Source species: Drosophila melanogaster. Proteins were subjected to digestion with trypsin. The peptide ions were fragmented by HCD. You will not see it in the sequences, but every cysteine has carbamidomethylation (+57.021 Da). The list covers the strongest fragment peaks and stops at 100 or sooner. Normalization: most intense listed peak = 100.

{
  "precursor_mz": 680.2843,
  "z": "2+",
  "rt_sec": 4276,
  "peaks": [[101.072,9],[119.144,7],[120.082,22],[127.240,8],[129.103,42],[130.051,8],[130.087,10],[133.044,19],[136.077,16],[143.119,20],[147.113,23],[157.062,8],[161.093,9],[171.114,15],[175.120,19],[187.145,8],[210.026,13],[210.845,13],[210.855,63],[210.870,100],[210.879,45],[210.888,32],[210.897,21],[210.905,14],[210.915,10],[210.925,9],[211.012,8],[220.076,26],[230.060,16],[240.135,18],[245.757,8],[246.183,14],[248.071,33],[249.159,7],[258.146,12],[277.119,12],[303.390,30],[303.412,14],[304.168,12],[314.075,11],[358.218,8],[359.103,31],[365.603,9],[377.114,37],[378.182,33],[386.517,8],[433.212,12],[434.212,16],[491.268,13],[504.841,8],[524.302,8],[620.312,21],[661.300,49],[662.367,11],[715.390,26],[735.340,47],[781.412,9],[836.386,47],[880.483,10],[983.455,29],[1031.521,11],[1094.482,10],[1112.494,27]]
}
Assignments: 147.11 y1 | 378.18 y3 | 491.27 y4 | 620.31 y5 | 735.34 y6 | 836.39 y7 | 983.46 y8 | 1112.49 y9 | 248.07 b2 | 377.11 b3 | 129.10 y1-H2O | 130.09 y1-NH3 | 1094.48 y9-H2O | 230.06 b2-H2O | 359.10 b3-H2O | 133.04 a1 | 220.08 a2 | 120.08 F immonium
Hits:
- CSEFTN(deam)EICAK (99%)
Modifications: deamidation on N6
Chemical formula: C55H86N14O22S2
Calculated monoisotopic mass: 1358.5483 Da
Precursor mass error: +4.3 ppm
Bond coverage: 8 of 10
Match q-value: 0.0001
Species: Drosophila melanogaster
Precursor neutral mass: 1358.554 Da